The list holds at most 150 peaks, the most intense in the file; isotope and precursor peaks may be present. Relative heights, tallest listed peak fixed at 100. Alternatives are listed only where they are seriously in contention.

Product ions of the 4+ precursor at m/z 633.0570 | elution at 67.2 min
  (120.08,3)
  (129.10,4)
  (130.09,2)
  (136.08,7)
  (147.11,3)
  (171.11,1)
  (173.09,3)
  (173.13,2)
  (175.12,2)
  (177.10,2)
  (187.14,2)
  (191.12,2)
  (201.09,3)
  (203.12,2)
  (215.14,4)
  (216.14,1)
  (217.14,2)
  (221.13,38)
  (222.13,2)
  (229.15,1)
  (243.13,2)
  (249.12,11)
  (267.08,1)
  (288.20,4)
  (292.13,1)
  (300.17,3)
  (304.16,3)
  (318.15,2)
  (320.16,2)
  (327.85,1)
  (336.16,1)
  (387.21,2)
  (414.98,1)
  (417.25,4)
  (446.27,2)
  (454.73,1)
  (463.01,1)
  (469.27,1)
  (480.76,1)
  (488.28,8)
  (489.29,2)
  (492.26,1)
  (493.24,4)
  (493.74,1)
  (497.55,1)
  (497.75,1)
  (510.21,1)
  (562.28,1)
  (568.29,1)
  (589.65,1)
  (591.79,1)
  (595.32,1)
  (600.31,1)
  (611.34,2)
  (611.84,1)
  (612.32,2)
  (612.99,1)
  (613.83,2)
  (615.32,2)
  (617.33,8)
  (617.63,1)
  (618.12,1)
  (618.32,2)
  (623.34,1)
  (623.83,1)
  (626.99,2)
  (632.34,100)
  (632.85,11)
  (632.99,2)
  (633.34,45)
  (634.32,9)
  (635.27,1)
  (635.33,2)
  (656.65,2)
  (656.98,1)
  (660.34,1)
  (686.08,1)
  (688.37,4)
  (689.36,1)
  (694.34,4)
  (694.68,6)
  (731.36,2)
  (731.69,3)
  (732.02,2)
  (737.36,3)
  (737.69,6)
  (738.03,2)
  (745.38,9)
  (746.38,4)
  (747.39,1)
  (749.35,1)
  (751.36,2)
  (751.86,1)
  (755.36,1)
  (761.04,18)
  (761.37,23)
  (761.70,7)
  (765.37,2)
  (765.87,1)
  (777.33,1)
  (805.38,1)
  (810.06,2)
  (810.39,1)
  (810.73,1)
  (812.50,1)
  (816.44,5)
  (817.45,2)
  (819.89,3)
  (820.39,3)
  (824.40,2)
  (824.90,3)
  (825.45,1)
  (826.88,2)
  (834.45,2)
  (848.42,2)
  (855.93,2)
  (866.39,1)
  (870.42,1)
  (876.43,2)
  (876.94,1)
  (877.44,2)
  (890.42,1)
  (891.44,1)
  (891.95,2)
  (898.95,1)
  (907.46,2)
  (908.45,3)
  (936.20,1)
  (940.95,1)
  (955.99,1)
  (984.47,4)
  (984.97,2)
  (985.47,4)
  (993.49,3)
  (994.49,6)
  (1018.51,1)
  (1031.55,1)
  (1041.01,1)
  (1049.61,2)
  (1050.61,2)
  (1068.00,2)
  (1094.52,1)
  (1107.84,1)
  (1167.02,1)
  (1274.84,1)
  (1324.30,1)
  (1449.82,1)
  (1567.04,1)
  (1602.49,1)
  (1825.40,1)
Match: TFAQ[+0.9840]LSELHC[+57.0215]DKLHVDPENFK
Assignment confidence: 98%
Calculated mass: 2528.2006 Da; Bonds covered: 14 of 20; Neutral mass: 2528.199 Da; Order not fixed by the main ion series: C10-D11, K12-L13, D16-F20
Assigned peaks: 120.08 -> Imm-F | 129.10 -> y(1)-18 | 130.09 -> y(1)-17 | 147.11 -> y(1) | 221.13 -> a(2) | 222.13 -> a(2) iso1 | 249.12 -> b(2) | 320.16 -> b(3) | 493.24 -> y(8)^2 | 493.74 -> y(8)^2 iso1 | 562.28 -> b(5) | 613.83 -> y(10)^2 | 656.65 -> y(16)^3 | 656.98 -> y(16)^3 iso1 | 694.34 -> y(17)^3 | 694.68 -> y(17)^3 iso1 | 737.36 -> y(18)^3 | 737.69 -> y(18)^3 iso1 | 738.03 -> y(18)^3 iso2 | 749.35 -> y(6) | 751.36 -> y(12)^2 | 751.86 -> y(12)^2 iso1 | 761.04 -> y(19)^3 | 761.37 -> y(19)^3 iso1 | 761.70 -> y(19)^3 iso2 | 810.06 -> y(20)^3 | 810.39 -> y(20)^3 iso1 | 810.73 -> y(20)^3 iso2 | 819.89 -> y(13)^2 | 820.39 -> y(13)^2 iso1 | 848.42 -> y(7) | 876.43 -> y(14)^2 | 876.94 -> y(14)^2 iso1 | 877.44 -> y(14)^2 iso2 | 891.44 -> b(8) | 940.95 -> y(15)^2 | 984.47 -> y(16)^2 | 984.97 -> y(16)^2 iso1 | 985.47 -> y(16)^2 iso2 | 1041.01 -> y(17)^2

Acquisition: Sample origin: Homo sapiens. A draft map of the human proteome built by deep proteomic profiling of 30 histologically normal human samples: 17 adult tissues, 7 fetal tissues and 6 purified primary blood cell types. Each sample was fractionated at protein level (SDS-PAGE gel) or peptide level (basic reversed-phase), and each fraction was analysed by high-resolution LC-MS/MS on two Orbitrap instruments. Fragmented by HCD.